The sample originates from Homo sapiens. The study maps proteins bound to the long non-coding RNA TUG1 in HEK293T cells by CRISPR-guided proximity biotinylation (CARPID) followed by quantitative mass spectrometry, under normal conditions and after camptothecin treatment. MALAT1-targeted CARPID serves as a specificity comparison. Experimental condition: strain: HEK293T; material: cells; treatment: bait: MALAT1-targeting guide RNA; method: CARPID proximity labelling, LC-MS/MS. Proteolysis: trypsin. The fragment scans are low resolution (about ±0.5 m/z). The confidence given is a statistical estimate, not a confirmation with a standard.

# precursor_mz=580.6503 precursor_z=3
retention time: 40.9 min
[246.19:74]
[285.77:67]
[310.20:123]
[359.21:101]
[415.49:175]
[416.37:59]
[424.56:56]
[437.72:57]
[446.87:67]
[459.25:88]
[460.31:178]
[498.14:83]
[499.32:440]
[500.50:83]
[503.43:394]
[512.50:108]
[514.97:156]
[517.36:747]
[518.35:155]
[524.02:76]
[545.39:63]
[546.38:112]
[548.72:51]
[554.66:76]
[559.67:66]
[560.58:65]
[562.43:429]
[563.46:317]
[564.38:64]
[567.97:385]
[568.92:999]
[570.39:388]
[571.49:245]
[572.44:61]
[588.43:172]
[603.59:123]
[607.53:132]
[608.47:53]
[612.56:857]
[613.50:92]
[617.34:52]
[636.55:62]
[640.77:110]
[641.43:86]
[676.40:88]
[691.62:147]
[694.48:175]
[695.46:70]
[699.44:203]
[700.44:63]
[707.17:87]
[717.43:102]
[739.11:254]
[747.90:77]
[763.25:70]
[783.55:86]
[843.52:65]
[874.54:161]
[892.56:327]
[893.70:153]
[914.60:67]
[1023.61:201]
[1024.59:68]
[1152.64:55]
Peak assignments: 246.19 = y2; 359.21 = y3; 460.31 = y4; 517.36 = y5; 588.43 = y6; 717.43 = y7; 524.02 = y10²⁺; 310.20 = b3; 607.53 = b6; 694.48 = b7; 892.56 = b9; 446.87 = b9²⁺; 1023.61 = b10; 512.50 = b10²⁺; 1152.64 = b11; 612.56 = b12²⁺; 640.77 = b13²⁺; 691.62 = b14²⁺; 747.90 = b15²⁺; 783.55 = b16²⁺; 570.39 = y6-H2O; 699.44 = y7-H2O; 514.97 = y10-H2O²⁺; 676.40 = b7-H2O; 874.54 = b9-H2O; 503.43 = b10-H2O²⁺; 603.59 = b12-H2O²⁺; 739.11 = b15-H2O²⁺; 518.35 = y5+i; 608.47 = b6+i; 695.46 = b7+i; 893.70 = b9+i; 1024.59 = b10+i
Proposed peptide: VPLPSLSPTMQ(+0.98)AGTIAR
Assignment confidence: near certain, 99%
Also possible: nothing close
PTMs: deamidation on Q11; Formula: C76H130N20O24S; Monoisotopic mass: 1738.9288 Da; Precursor mass error: +0.2 ppm; Source protein: Dihydrolipoyllysine-residue acetyltransferase component of pyruvate dehydrogenase complex, mitochondrial (DLAT, P10515); Species: Homo sapiens; Order not fixed by the main ion series: V1-L3, P4-L6, P8-T9